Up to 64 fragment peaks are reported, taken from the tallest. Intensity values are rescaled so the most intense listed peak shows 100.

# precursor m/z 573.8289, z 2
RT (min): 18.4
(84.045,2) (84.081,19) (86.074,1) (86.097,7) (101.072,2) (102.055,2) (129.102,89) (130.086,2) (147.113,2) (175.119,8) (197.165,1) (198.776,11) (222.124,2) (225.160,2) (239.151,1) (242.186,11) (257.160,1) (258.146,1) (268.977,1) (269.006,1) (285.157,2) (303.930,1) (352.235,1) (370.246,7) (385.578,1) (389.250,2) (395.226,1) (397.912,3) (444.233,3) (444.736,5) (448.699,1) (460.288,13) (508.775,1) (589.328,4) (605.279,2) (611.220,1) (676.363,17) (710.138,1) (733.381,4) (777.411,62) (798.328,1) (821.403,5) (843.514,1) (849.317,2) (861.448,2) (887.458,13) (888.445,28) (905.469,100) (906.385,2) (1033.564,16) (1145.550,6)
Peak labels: 84.045 [imm(E-H2O)], 84.081 [imm(K-NH3)], 86.097 [imm(L/I)], 101.072 [imm(Q)], 102.055 [imm(E)], 175.119 [y1], 225.160 [b2-NH3], 242.186 [b2], 257.160 [internal-KQ], 352.235 [b3-H2O], 370.246 [b3], 389.250 [y3], 444.233 [y8-H2O^2], 460.288 [y4], 508.775 [y9-NH3^2], 589.328 [y5], 676.363 [y6], 777.411 [y7], 887.458 [y8-H2O], 888.445 [y8-NH3], 905.469 [y8], 1033.564 [y9]
Assignment: LKQTSEATIR
Confidence: very strong
Elemental formula: C48H87N15O17
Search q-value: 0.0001
Protein: Uncharacterized protein (FUT82_11700, A0A0B7GUJ0)
Neutral mass: 1145.643 Da

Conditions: Sample conditions: organism: Treponema phagedenis; material: cell pellet. Digest: trypsin. Tandem mass spectra were obtained on Q Exactive.